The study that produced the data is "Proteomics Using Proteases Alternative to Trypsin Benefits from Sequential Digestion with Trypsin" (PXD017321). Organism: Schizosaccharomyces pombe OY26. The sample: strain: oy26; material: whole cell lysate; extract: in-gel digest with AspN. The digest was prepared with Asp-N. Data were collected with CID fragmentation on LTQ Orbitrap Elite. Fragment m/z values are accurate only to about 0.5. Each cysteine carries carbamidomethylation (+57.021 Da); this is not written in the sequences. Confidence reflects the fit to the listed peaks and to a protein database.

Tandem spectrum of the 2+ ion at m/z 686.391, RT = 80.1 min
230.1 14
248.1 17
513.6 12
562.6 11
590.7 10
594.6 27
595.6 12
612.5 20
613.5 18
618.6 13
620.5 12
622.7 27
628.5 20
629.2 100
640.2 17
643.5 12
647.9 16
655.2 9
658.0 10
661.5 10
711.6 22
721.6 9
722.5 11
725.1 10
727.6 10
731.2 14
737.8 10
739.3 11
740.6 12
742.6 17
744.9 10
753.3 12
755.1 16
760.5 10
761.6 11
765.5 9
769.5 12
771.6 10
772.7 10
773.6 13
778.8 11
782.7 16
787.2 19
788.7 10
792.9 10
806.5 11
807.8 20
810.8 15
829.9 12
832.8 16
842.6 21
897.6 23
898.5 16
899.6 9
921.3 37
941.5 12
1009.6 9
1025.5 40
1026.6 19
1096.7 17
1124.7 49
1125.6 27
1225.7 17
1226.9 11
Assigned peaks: 230.1: b2, 248.1: y2, 612.5: b5, 629.2: y10++, 661.5: y5, 711.6: b6, 760.5: y6, 897.6: b7, 898.5: b7 13C, 1025.5: b8, 1026.6: b8 13C, 1096.7: a9, 1124.7: b9, 1125.6: b9 13C, 1225.7: b10, 1226.9: b10 13C
Peptide candidates:
  DNLIRVWQVTK | 0.99
Chemical formula: C62H102N18O17; Calculated mass: 1370.7670 Da; Explained intensity: 38%; Bonds covered: 8 of 10; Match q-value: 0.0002; Stretches of unproven order: L3-R5